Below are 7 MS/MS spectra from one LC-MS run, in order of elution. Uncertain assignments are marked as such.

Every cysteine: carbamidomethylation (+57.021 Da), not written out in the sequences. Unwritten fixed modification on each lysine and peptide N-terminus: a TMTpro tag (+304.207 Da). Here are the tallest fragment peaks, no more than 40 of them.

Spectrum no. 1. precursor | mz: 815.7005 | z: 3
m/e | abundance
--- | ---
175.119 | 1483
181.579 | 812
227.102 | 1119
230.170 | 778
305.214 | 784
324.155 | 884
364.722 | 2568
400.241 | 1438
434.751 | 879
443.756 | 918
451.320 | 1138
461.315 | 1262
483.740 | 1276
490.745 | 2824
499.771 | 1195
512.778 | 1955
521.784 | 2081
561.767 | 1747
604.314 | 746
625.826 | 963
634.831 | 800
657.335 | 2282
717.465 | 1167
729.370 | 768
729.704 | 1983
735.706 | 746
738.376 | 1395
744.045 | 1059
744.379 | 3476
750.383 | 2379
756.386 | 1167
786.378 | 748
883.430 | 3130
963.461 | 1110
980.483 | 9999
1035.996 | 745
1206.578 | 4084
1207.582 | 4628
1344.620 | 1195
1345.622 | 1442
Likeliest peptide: RPTS[Phospho]ASSS[Phospho]PEPPEFSTFR as its M+1 isotope [toss-up, 55%] or RPTS[Phospho]AS[Phospho]SSPEPPEFSTFR as its M+1 isotope [long shot, 15%] or RPT[Phospho]SASSS[Phospho]PEPPEFSTFR as its M+1 isotope [long shot, 10%] or RPTS[Phospho]ASS[Phospho]SPEPPEFSTFR as its M+1 isotope [long shot, 10%]
The site of the modification is ambiguous.
Ion assignments for the leading candidate: 175.119 y1, 227.102 int(PE), 305.214 intact tag, 324.155 int(PEP), 364.722 b4-H3PO4++, 400.241 b5-H3PO4++, 443.756 b6-H3PO4++, 461.315 b1, 483.740 b6-H2O++, 490.745 y8++, 657.335 y5, 786.378 y6, 883.430 y7, 963.461 y8-NH3, 980.483 y8, 1206.578 y10, 1207.582 y10 isotope

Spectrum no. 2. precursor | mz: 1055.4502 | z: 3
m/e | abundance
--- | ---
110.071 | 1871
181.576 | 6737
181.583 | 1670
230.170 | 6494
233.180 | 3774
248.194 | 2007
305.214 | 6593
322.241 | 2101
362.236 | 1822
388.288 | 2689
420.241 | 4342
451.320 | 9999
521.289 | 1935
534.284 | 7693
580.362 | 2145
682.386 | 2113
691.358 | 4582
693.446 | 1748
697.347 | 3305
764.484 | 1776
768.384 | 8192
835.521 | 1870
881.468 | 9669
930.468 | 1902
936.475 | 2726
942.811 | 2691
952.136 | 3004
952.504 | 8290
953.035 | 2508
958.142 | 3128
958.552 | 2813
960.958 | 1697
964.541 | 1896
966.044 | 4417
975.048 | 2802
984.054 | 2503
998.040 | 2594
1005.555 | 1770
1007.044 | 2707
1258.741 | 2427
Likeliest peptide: GGDYALAPGS[Phospho]QSS[Phospho]EM[Oxidation]S[Phospho]LRDCKA [long shot, 25%] or GGDYALAPGS[Phospho]QS[Phospho]SEM[Oxidation]S[Phospho]LRDCKA [long shot, 25%] or GGDYALAPGS[Phospho]QS[Phospho]S[Phospho]EM[Oxidation]SLRDCKA [long shot, 20%] or GGDYALAPGSQS[Phospho]S[Phospho]EM[Oxidation]S[Phospho]LRDCKA [long shot, 15%]
The site of the modification is ambiguous.
Ion assignments for the leading candidate: 305.214 intact tag, 362.236 b1, 534.284 b3, 682.386 y3, 697.347 b4, 768.384 b5, 881.468 b6, 952.504 b7

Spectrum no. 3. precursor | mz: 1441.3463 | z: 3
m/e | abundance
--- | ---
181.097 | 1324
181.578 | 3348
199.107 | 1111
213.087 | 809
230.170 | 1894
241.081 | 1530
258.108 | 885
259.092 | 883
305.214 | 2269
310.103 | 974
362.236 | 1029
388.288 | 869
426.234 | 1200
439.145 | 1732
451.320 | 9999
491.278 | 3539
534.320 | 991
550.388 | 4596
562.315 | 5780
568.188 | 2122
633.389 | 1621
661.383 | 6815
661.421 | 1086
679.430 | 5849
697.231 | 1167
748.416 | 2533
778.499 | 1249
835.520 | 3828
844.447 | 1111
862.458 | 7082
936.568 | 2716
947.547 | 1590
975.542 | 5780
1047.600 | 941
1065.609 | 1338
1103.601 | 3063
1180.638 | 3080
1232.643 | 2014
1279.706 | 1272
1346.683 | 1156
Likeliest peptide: GEAVSNIQENTQT[Phospho]PTVQEESEEEEVDETGVEVK [toss-up, 50%] or GEAVSNIQENTQTPTVQEES[Phospho]EEEEVDETGVEVK [long shot, 20%] or GEAVSNIQENT[Phospho]QTPTVQEESEEEEVDETGVEVK [long shot, 15%] or GEAVSNIQENTQTPT[Phospho]VQEESEEEEVDETGVEVK [long shot, 10%]
The site of the modification is ambiguous.
Ion assignments for the leading candidate: 181.097 int(PT-H2O), 199.107 int(PT), 241.081 int(EE-H2O), 258.108 int(QE), 259.092 int(EE), 305.214 intact tag, 362.236 b1, 426.234 int(PTVQ), 451.320 y1, 491.278 b2, 534.320 a3, 550.388 y2, 562.315 b3, 633.389 a4, 661.383 b4, 661.421 y3-H2O, 679.430 y3, 748.416 b5, 778.499 y4, 835.520 y5, 844.447 b6-H2O, 862.458 b6, 936.568 y6, 947.547 a7, 975.542 b7, 1047.600 y7-H2O, 1065.609 y7, 1103.601 b8, 1180.638 y8, 1232.643 b9, 1279.706 y9, 1346.683 b10

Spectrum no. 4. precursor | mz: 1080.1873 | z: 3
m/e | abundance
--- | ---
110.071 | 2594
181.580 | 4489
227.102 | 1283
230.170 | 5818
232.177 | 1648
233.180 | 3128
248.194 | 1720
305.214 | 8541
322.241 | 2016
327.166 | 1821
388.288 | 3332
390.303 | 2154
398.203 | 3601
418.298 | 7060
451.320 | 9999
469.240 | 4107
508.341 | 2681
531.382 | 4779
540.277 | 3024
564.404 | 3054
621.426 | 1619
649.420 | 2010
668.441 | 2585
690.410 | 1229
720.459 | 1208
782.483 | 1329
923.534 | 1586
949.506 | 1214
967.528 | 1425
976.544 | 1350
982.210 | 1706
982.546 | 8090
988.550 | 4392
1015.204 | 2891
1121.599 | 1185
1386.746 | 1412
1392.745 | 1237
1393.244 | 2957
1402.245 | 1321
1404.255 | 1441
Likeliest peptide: LLHNS[Phospho]DDQS[Phospho]LKS[Phospho]ETEELK [likely, 80%]
Ion assignments: 110.071 imm H, 305.214 intact tag, 390.303 a1, 418.298 b1, 451.320 y1, 531.382 b2, 564.404 y2, 668.441 b3, 782.483 b4, 923.534 y5, 1121.599 y7-H3PO4

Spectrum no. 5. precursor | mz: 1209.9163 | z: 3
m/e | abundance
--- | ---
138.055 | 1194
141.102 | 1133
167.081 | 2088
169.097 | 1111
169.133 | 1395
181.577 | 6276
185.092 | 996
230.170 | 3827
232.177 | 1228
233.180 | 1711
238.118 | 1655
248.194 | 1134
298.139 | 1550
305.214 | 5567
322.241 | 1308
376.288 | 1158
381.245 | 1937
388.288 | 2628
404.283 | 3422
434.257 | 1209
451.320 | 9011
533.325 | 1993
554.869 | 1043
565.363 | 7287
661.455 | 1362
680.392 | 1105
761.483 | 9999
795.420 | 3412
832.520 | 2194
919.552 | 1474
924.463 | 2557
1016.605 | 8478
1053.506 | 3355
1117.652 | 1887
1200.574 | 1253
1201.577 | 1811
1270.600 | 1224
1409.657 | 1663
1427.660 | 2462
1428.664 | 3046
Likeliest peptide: VEFDEEFSGT[Phospho]PAEGTGEETLTPSAPVNK as its M+1 isotope [toss-up, 60%] or VEFDEEFS[Phospho]GTPAEGTGEETLTPSAPVNK as its M+1 isotope [long shot, 20%] or VEFDEEFSGTPAEGTGEET[Phospho]LTPSAPVNK as its M+1 isotope [long shot, 10%] or VEFDEEFSGTPAEGT[Phospho]GEETLTPSAPVNK as its M+1 isotope [long shot, 5%]
The site of the modification is ambiguous.
Ion assignments for the leading candidate: 141.102 int(PA-CO), 167.081 int(PS-H2O), 169.097 int(PA), 185.092 int(PS), 298.139 int(PAE), 305.214 intact tag, 376.288 a1, 381.245 y4++, 404.283 b1, 451.320 y1, 533.325 b2, 565.363 y2, 680.392 b3, 761.483 y4, 795.420 b4, 832.520 y5, 919.552 y6, 924.463 b5, 1016.605 y7, 1053.506 b6, 1117.652 y8, 1200.574 b7, 1201.577 b7 isotope, 1427.660 b10-H3PO4, 1428.664 b10-H3PO4 isotope

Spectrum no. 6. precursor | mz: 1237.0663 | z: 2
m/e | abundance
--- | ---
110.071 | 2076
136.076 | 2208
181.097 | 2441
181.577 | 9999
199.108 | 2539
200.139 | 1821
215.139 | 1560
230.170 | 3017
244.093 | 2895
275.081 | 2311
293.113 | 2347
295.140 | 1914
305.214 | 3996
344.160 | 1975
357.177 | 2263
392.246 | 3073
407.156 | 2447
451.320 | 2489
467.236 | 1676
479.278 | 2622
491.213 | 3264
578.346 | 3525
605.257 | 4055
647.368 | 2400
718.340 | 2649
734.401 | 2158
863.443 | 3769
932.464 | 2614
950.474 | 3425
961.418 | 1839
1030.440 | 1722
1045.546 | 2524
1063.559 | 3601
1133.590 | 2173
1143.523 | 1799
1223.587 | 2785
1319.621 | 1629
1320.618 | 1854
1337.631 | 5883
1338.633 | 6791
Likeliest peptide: SSVS[Phospho]SESLCNPTYENILTS as its M+1 isotope [likely, 70%] or SSVSS[Phospho]ESLCNPTYENILTS as its M+1 isotope [long shot, 25%]
The site of the modification is ambiguous.
Ion assignments for the leading candidate: 136.076 imm Y, 305.214 intact tag, 357.177 int(ENI), 392.246 b1, 407.156 int(YEN), 479.278 b2, 491.213 int(PTYE), 578.346 b3, 605.257 int(PTYEN), 647.368 b4-H3PO4, 718.340 int(PTYENI), 734.401 b5-H3PO4, 863.443 b6-H3PO4, 950.474 b7-H3PO4, 961.418 b6, 1030.440 b7-H2O, 1063.559 b8-H3PO4, 1143.523 b8-H2O, 1223.587 b9-H3PO4, 1337.631 b10-H3PO4, 1338.633 b10-H3PO4 isotope

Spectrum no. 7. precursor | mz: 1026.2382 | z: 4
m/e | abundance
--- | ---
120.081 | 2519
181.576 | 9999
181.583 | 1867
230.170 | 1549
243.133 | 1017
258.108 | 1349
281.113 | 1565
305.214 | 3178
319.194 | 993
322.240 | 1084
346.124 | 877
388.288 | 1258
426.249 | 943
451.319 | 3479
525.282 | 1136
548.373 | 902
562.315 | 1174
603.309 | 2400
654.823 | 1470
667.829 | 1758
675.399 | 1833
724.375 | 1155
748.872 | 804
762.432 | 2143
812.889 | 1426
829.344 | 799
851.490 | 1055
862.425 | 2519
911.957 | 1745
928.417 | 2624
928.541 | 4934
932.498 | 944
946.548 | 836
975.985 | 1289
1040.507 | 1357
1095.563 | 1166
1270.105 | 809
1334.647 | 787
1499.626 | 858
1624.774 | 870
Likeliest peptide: QELSTS[Phospho]YQELSEELEQVVENSEQADERDK as its M+1 isotope [toss-up, 40%] or QELST[Phospho]SYQELSEELEQVVENSEQADERDK as its M+1 isotope [long shot, 30%] or QELSTSYQELS[Phospho]EELEQVVENSEQADERDK as its M+1 isotope [long shot, 15%]
The site of the modification is ambiguous.
Ion assignments for the leading candidate: 305.214 intact tag, 346.124 int(SEE), 426.249 y4++, 451.319 y1, 562.315 b2, 675.399 b3, 762.432 b4, 812.889 y11++, 851.490 y4, 862.425 y12++, 911.957 y13++, 932.498 b6-H3PO4, 975.985 y14++, 1040.507 y15++, 1095.563 b7-H3PO4, 1624.774 y11

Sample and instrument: organism=Mus musculus. The study asks how the Parkinson's disease-linked LRRK2 G2019S variant, and a kinase-dead D1994A mutant, change LRRK2 substrate phosphorylation in mouse bone marrow-derived macrophages after lysosomal damage. Wild-type and mutant macrophages, untreated or treated with LLOMe, were compared by TMTpro 16-plex proteomics and phosphoproteomics with four replicates per condition. The protease used was trypsin. The instrument in this experiment was Orbitrap Eclipse; ions were fragmented by HCD.